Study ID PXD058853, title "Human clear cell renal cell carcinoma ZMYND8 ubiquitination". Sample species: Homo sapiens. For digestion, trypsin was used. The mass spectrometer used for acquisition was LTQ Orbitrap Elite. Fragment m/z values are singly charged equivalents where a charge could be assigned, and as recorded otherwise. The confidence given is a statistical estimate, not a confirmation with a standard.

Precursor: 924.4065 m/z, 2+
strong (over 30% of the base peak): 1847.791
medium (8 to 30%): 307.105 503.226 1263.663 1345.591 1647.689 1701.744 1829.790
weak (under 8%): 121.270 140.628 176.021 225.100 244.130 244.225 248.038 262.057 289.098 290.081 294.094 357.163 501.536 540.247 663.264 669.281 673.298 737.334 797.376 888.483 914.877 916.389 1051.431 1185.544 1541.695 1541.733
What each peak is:
- 307.105: y2 +C[+57.0215]Q
- 503.226: y4 +PV
- 663.264: y5 +C[+57.0215]
- 1051.431: y8 +PYQ
- 1647.689: y13
- 540.247: b5
- 669.281: b6 +E
- 797.376: b7 +K
- 1185.544: b10 +PYQ
- 1345.591: b11 +C[+57.0215]
- 673.298: b11++
- 1541.695: b13 +PV
- 1701.744: b14 +C[+57.0215]
- 289.098: y2-H2O
- 290.081: y2-NH3
- 1847.791: parent
Best hit: LSHSDEKPYQC[+57.0215]PVC[+57.0215]Q
Probability: 0.99
Other possibilities: -
PTMs: carbamidomethylation on C11 and carbamidomethylation on C14; Formula: C77H118N22O27S2; Calculated mass: 1846.7978 Da; Mass error: +0.3 ppm; Source protein: Myc-associated zinc finger protein (MAZ, P56270); Residues: 299-313; Precursor neutral mass: 1846.798 Da